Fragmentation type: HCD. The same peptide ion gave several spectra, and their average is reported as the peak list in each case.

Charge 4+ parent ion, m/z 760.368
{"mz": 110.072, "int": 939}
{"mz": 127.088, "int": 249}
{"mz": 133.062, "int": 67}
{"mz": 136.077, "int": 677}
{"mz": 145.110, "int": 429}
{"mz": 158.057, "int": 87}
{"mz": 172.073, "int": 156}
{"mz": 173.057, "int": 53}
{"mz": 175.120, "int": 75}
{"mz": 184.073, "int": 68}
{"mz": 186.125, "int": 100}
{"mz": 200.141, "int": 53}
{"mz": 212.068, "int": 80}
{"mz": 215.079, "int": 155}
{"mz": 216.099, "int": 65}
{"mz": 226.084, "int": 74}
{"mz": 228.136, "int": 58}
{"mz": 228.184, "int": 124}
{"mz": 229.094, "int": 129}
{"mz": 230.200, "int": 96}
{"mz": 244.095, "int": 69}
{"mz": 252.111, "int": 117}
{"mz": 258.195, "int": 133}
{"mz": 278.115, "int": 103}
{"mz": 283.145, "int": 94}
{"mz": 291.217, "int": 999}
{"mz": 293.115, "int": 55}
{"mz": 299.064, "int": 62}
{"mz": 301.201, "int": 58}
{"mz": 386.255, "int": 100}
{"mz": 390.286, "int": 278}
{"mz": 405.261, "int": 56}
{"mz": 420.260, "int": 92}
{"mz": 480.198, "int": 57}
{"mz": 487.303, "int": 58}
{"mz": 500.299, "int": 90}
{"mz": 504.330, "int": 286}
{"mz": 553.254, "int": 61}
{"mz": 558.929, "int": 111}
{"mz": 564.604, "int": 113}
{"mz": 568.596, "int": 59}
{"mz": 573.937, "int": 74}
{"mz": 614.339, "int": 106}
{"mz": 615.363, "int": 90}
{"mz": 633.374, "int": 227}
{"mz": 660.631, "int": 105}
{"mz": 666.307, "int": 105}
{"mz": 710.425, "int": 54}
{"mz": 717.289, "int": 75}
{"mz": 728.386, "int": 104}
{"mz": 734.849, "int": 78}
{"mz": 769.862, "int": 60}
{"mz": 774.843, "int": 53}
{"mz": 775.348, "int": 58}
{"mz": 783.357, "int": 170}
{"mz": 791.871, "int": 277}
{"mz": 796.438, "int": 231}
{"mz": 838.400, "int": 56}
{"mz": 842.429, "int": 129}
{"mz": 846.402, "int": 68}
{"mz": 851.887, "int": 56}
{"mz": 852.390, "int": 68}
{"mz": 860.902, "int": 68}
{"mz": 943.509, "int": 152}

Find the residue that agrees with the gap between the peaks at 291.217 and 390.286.
Taking the difference yields 99.069, in agreement with valine (V), residue mass 99.068.

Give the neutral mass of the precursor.
3037.443 Da, i.e. (m/z − 1.00728) × 4.

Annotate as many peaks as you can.
291.217 y1, 390.286 y2, 504.330 y3, 633.374 y4, 796.438 y5, 943.509 y6, 258.195 b1, 386.255 b2, 500.299 b3, 614.339 b4, 728.386 b5, 842.429 b6, 734.849 b11(2+), 791.871 b12(2+), 573.937 b13(3+), 666.307 b15(3+), 487.303 y3-NH3, 615.363 y4-H2O, 783.357 b12-NH3(2+), 851.887 b13-NH3(2+), 230.200 a1, 216.099 int EN-CO, 226.084 int EN-H2O, 229.094 int NN, 244.095 int EN, 252.111 int NH, 278.115 int YN, 293.115 int YE, 480.198 int NHNN, 110.072 imm H, 136.077 imm Y, 145.110 tag ion, 852.390 b13-NH3(2+)+i

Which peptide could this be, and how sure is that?
(itraq4)-IQNNNNFNHNNNHYNVFYENVK(itraq4) [99%]

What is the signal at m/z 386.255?
The peak at m/z 386.255 comes from b2, that is, the first 2 residues (IQ), charge 1+.

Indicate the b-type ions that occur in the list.
b1, b2, b3, b4, b5, b6, b11, b12, b13 and b15.